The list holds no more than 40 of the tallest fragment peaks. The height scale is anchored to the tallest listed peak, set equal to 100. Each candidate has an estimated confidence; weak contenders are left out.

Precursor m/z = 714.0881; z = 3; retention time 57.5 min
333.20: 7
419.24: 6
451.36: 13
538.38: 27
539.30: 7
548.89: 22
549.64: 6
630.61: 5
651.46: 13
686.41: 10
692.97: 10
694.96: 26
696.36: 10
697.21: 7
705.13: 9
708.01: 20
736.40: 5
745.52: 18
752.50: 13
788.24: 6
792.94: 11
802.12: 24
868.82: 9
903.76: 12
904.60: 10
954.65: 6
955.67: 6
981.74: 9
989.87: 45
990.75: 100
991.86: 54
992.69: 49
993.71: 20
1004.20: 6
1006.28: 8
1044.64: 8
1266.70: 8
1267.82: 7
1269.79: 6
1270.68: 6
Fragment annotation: 451.36 = y1 +K[+304.2071]; 538.38 = y2 +S; 651.46 = y3 +L; 752.50 = y4 +T; 1044.64 = y6 +YE; 868.82 = y9^2 +K[+304.2071]ME; 548.89 = b4^2; 630.61 = b5^2 +Y; 694.96 = b6^2 +E; 745.52 = b7^2 +T; 802.12 = b8^2 +L; 736.40 = b7-H2O^2; 792.94 = b8-H2O^2; 708.01 = precursor-H2O^3; 539.30 = y2 isotope
Proposed sequence: [+304.2071]-VK[+304.2071]MEYETLSK[+304.2071] 99%
Mass error: -0.3 ppm; Cleavages seen: 7 of 9; Species: Homo sapiens; Measured neutral mass: 2139.242 Da; Residues whose order the peaks leave open: K2-E4

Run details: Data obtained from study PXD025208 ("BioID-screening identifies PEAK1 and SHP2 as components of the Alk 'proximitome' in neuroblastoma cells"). Sample origin: Homo sapiens. Sample conditions: strain: neuroblastoma cell line expressing inducible ALK-BirA*; material: cells; extract: streptavidin pull-down of biotinylated proteins. The peptides result from digestion with trypsin. Instrument = Orbitrap Fusion Lumos; fragmentation = CID. Fragment tolerance: 0.5 m/z.